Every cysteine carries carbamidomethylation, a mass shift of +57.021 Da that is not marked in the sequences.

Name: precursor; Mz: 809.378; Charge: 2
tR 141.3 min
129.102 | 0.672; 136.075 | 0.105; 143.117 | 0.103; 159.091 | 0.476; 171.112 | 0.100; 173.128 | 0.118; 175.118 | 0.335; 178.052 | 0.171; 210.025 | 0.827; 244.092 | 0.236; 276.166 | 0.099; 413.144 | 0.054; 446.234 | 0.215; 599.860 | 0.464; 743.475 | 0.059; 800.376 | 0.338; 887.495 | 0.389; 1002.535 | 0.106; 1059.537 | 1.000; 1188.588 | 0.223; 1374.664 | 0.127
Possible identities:
1. QDWEGN[Deamidated]GGTLLAAER, 70%
2. QDWEGN[Deamidated]GGTIIAAER, 25%
Fragment matches for the first candidate: 175.118 (y1), 446.234 (y4), 887.495 (y9), 1059.537 (y11), 1188.588 (y12), 1374.664 (y13), 244.092 (b2), 413.144 (b3-NH3), 800.376 (parent-H2O²⁺), 159.091 (imm(W))

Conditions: Organism: Pseudomonas putida KT2440. Recorded for this sample: strain: PaW85 (KT2440 isogenic); material: whole cells; genotype: wild type; medium: M9 glucose + casamino acids; time: mid-log phase. Cleaved with trypsin. Tandem mass spectra were obtained on LTQ Orbitrap XL.